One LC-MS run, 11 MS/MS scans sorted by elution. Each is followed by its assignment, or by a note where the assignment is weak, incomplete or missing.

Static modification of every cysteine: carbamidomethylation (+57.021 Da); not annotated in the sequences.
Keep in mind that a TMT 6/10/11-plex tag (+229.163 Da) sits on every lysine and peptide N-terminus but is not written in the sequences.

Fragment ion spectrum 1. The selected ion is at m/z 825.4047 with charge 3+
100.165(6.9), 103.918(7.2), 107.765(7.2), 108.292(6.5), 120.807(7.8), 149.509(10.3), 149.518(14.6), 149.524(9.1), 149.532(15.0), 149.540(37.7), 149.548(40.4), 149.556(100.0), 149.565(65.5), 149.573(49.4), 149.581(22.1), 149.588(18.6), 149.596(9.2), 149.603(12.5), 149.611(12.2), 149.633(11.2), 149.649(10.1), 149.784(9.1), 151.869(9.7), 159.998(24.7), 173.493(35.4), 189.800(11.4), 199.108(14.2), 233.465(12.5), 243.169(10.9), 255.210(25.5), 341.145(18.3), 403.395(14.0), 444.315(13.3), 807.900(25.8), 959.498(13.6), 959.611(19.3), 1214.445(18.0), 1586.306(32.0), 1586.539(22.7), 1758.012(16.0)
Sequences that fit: not identified

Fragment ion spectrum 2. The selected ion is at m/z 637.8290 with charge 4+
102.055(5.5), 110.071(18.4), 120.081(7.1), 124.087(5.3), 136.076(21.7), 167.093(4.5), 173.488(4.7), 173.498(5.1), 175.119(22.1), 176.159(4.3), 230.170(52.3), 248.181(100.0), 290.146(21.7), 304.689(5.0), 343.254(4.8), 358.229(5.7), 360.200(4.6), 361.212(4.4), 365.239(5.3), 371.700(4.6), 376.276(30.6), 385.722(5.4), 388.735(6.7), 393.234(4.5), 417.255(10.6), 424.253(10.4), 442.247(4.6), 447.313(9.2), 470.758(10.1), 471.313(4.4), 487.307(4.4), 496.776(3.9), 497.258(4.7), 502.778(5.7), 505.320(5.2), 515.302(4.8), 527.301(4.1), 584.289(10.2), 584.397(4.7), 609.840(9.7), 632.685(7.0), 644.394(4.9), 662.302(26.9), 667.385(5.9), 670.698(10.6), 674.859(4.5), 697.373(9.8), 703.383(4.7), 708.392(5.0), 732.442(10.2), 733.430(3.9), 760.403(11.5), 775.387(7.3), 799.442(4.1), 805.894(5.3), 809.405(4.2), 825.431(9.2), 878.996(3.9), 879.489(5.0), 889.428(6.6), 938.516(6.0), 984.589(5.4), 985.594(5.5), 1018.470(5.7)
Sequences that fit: not identified

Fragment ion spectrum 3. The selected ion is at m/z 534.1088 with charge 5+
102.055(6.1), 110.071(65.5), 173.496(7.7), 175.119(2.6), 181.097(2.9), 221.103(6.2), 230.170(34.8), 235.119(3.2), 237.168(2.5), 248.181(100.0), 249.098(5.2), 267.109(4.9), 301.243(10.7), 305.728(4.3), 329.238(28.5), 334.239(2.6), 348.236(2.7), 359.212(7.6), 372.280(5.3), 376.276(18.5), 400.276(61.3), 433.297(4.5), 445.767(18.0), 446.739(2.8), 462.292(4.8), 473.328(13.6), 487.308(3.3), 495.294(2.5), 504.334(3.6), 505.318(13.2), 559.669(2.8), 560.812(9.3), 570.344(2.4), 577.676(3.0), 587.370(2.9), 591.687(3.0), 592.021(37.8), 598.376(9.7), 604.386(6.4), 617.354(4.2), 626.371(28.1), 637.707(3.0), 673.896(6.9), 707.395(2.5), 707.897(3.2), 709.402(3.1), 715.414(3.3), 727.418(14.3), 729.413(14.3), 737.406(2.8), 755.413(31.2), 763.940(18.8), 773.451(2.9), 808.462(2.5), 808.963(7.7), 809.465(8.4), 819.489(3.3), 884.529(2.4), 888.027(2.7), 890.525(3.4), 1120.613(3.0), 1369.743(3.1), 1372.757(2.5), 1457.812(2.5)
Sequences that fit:
1) LEHAHKVCLAETCILGK 0.40
Annotation:
- imm. E, 102.055
- imm. H, 110.071
- intact tag, 230.170
- y1, 376.276
- y2, 433.297
- y8²⁺, 560.812
- y9²⁺, 617.354
- b10²⁺, 809.465
- y5, 819.489
- y8, 1120.613

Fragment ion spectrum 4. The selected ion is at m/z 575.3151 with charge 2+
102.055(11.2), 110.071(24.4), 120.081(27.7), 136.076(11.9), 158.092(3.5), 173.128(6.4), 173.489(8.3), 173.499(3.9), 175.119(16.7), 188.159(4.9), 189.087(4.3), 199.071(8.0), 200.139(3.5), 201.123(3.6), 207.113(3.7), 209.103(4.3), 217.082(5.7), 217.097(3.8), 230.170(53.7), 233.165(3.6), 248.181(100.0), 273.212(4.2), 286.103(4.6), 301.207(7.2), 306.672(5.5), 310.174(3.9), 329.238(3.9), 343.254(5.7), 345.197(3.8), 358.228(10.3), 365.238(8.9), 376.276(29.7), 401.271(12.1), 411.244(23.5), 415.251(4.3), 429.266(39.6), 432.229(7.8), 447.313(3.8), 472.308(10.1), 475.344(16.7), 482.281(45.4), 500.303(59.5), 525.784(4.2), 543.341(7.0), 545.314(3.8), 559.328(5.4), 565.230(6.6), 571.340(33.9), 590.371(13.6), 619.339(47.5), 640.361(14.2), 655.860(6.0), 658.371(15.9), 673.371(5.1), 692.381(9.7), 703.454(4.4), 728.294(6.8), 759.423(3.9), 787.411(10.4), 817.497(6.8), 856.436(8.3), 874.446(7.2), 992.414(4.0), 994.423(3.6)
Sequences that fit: none found

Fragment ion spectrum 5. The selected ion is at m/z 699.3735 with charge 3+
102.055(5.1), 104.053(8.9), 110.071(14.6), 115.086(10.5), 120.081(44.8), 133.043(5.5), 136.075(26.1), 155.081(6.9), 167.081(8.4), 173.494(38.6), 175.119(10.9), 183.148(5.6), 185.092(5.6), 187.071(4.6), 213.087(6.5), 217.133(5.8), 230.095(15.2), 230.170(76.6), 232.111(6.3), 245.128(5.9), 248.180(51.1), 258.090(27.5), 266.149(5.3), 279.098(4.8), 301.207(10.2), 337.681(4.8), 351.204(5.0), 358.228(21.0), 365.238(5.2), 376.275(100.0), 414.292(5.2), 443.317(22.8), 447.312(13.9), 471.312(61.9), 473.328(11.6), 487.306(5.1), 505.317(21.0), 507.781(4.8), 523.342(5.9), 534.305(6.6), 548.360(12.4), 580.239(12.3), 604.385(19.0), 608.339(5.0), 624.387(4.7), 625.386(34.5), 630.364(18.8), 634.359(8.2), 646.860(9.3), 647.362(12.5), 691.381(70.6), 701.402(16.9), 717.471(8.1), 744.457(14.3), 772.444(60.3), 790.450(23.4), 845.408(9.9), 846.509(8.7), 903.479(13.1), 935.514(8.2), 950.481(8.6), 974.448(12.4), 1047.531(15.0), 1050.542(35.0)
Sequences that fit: no confident match
Several fragments fit a peptide of similar m/z: AGLPGFYDPCVGEEK, 3+, precursor 699.70. Ions: b2 358.228, y1 376.275, b3 471.312, y2 505.317, b5 625.386, y3 634.359, y4 691.381, y5 790.450, b7 935.514, y6 950.481, y7 1047.531, b8 1050.542

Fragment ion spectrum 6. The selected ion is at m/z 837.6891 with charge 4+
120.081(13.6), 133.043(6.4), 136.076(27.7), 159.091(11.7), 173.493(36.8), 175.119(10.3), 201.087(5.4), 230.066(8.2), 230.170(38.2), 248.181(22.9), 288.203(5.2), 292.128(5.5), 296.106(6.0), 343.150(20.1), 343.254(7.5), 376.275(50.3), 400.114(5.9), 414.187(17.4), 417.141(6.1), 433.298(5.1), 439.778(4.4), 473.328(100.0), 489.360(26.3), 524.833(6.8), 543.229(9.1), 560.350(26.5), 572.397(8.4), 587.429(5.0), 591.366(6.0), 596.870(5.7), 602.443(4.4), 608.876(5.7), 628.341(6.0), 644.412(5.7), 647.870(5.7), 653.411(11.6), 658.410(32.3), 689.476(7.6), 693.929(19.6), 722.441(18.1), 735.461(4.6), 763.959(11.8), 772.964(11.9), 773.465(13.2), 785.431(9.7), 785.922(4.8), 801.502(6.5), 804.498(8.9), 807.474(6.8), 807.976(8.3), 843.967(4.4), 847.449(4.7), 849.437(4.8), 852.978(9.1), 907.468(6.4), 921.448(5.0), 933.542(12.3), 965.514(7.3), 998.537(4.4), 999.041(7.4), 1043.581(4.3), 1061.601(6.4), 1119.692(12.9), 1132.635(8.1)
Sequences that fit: no confident match

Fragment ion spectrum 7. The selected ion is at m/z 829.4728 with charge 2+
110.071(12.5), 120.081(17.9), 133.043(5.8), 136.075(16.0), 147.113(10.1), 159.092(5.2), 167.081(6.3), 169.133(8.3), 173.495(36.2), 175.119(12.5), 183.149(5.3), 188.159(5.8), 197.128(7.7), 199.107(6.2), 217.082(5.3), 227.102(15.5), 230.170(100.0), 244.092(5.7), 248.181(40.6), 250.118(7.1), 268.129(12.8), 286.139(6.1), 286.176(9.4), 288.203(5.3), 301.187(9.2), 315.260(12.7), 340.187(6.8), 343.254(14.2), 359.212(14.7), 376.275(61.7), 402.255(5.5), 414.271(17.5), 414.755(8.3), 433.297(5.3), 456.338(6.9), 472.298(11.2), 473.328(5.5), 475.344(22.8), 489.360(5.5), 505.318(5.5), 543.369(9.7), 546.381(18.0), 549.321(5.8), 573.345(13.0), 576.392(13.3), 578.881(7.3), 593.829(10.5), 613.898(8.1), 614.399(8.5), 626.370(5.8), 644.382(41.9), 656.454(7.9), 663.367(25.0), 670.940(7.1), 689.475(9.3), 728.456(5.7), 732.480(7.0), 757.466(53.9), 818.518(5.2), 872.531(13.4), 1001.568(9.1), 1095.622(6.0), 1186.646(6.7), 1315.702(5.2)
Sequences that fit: no peptide assigned
Several fragments fit a peptide of similar m/z: LISLTDENALAGNEELTVK, 3+, precursor 830.13. Ions: y1 376.275, b2 456.338, y2 475.344, b3 543.369, y3 576.392, b4 656.454, y4 689.475, y5 818.518, b6 872.531, b7 1001.568, b9 1186.646

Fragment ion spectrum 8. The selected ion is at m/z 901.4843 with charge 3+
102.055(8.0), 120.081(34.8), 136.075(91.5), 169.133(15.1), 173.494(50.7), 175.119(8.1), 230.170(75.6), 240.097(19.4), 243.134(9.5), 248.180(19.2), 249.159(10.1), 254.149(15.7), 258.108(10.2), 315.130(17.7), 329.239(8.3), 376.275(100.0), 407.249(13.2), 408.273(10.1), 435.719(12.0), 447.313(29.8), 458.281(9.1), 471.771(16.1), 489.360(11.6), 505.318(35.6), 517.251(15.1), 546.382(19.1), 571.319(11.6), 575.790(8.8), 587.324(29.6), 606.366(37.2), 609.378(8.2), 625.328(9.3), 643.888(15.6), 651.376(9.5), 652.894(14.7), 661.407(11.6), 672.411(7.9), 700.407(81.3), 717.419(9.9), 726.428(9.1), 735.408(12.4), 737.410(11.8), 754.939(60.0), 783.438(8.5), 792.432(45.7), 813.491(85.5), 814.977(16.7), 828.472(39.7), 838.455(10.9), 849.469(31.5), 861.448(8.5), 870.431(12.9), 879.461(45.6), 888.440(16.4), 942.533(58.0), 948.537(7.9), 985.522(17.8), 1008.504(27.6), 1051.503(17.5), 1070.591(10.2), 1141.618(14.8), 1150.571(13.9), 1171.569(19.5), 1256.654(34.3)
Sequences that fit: no reliable match
Several fragments fit a peptide of similar m/z: VEEILEQADYLYESGETEK, 3+, precursor 901.79. Ions: y1 376.275, b2 458.281, y2 505.318, b3 587.324, y3 606.366, b4 700.407, y4 735.408, y5 792.432, b5 813.491, y6 879.461, b6 942.533, y7 1008.504, b7 1070.591, y8 1171.569, b9 1256.654

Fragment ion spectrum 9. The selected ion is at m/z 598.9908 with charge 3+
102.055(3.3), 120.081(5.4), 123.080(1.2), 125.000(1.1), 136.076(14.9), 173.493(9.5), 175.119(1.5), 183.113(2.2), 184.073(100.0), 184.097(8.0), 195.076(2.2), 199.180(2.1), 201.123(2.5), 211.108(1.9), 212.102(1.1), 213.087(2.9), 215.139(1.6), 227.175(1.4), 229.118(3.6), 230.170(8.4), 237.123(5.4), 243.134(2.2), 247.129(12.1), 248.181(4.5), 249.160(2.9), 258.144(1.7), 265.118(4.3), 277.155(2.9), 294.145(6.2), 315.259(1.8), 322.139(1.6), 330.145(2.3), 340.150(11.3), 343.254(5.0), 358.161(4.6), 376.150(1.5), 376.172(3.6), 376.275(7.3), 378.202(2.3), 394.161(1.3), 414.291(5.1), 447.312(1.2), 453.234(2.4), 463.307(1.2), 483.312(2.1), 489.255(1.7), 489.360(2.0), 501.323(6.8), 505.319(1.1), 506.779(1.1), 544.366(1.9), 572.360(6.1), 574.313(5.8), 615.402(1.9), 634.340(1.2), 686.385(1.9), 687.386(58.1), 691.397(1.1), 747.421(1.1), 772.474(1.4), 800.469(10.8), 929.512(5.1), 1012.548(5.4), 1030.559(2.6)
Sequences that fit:
1) MGFTEVTPVTGASLR 0.30
Annotation:
- imm. E, 102.055
- imm. F, 120.081
- y1, 175.119
- intact tag, 230.170
- y7-NH3, 686.385
- y8, 800.469

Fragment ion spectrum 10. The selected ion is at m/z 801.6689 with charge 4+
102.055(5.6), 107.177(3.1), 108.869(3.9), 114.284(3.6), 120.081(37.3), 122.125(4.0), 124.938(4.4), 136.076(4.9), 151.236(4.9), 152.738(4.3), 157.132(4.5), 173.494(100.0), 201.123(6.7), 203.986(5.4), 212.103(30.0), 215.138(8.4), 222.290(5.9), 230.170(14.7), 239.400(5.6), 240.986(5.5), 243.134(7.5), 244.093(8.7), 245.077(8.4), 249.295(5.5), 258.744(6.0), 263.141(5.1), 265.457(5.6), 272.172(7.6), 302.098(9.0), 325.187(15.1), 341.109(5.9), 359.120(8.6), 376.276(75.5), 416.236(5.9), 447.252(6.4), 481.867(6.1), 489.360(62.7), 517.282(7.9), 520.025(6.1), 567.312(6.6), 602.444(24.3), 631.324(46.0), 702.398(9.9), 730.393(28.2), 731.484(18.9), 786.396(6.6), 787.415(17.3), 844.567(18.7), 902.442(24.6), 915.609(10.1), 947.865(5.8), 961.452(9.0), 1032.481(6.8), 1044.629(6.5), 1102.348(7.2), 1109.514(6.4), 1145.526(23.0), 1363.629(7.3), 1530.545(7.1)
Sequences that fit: no reliable match
Several fragments fit a peptide of similar m/z: DATNVGDEGGFAPNILENNEALELLK, 4+, precursor 801.17. Ions: y1 376.276, b2 416.236, y2 489.360, b3 517.282, y3 602.444, b4 631.324, b5 730.393, y4 731.484, b6 787.415, y5 844.567, b7 902.442, y6 915.609, b10 1145.526, b12 1363.629

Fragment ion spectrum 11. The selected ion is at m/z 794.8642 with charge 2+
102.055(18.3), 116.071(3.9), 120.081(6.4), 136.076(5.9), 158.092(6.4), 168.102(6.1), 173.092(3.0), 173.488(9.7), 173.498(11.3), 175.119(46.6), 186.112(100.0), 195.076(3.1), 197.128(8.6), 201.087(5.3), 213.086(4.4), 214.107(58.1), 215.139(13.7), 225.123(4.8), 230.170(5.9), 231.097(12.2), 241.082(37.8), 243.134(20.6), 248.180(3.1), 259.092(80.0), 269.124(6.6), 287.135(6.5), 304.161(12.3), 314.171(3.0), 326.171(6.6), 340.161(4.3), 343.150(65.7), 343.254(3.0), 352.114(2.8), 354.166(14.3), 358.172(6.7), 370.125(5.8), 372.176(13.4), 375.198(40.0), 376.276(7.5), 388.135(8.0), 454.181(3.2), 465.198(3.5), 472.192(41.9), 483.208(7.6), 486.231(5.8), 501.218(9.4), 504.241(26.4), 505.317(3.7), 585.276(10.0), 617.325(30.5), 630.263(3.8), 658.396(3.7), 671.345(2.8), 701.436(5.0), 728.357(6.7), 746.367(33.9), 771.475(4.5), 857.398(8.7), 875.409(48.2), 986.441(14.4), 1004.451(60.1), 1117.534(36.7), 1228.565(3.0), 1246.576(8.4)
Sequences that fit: no reliable match

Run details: Sample source (organism): Sus scrofa domesticus. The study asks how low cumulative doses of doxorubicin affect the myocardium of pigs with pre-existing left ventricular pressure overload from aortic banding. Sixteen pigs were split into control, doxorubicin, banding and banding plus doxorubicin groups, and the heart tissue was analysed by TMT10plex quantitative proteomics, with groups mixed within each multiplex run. Sample details: strain: Large White; material: myocardial tissue. Proteins were cut into peptides with trypsin. Instrument: Orbitrap Fusion, HCD.